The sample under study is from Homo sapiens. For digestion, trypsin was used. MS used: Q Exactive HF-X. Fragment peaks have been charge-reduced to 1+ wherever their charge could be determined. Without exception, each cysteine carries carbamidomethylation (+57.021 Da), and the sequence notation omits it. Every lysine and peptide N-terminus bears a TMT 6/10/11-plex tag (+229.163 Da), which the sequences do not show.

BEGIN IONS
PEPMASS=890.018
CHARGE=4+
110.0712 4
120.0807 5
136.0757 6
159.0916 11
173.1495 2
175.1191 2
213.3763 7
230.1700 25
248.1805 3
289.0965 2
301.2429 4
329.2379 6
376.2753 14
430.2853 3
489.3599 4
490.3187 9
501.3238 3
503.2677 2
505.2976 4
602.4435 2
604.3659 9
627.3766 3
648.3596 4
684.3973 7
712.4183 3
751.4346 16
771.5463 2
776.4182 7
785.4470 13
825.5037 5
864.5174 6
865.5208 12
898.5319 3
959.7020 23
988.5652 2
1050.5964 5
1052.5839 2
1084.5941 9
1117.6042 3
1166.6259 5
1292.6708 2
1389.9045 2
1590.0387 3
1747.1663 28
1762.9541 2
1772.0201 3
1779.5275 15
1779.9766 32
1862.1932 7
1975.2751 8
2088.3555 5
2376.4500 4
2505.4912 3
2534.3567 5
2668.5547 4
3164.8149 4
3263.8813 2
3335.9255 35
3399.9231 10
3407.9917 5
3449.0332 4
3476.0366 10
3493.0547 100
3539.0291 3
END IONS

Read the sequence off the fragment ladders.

With m/z 890.018 and charge 4+, the precursor has a neutral mass of 3556.043 Da.

y ladder as read from the C-terminus, with water plus a proton (19.018) as the base:
y1 376.2753: +357.2575 = K(+229.16)
y2 489.3599: +113.0846 = L/I
y3 602.4435: +113.0836 = L/I
y4 959.7020: +357.2585 = K(+229.16)
y? 1389.9045: +430.2025 = residues not identified by this step
y? 1747.1663: +357.2618 = K(+229.16)
y? 1862.1932: +115.0269 = D
y? 1975.2751: +113.0819 = L/I
y? 2088.3555: +113.0804 = L/I
y? 2376.4500: +288.0945 = a gap, perhaps C(+57.02) + Q
y? 2505.4912: +129.0412 = E
y? 2668.5547: +163.0635 = Y
Whole peptide (MH+) minus the last y ion: 888.50 = residues not identified by this step

The b ions, taken from the N-terminus, build up from a proton (1.007):
b1 329.2379: +328.2306 = V with the terminal +229.16
b2 430.2853: +101.0474 = T
b3 501.3238: +71.0385 = A
b4 648.3596: +147.0358 = M(+15.99)
b5 776.4182: +128.0586 = Q

Joining the ladders at b 776.4182 and y 2668.5547: 113.08 = L/I

Reading, N- to C-terminus: VTAM(ox)QLYE[288.0945 Da]LLDK[430.2025 Da]KLLK (unresolved stretches are given as masses). L = Leu or Ile.

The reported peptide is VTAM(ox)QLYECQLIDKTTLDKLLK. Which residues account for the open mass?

288.0945 Da is C(cam)Q, whose residues add up to 288.089.
430.2025 Da is TTLD, whose residues add up to 430.206.
The peptide's calculated mass is 3556.043 Da.

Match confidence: 0.99
Identified fragments:
1747.1663 → y9
230.1700 → whole tag
959.7020 → y4
376.2753 → y1
1975.2751 → y11
776.4182 → b5
1862.1932 → y10
136.0757 → immonium Y
329.2379 → b1
2534.3567 → b18-CH4SO
2088.3555 → y12
825.5037 → b6-CH4SO
648.3596 → b4
2376.4500 → y14
301.2429 → a1
2668.5547 → y16
3164.8149 → y21-CH4SO
489.3599 → y2
2505.4912 → y15
501.3238 → b3
712.4183 → b5-CH4SO
430.2853 → b2
1117.6042 → b8-CH4SO
1389.9045 → y8
988.5652 → b7-CH4SO
602.4435 → y3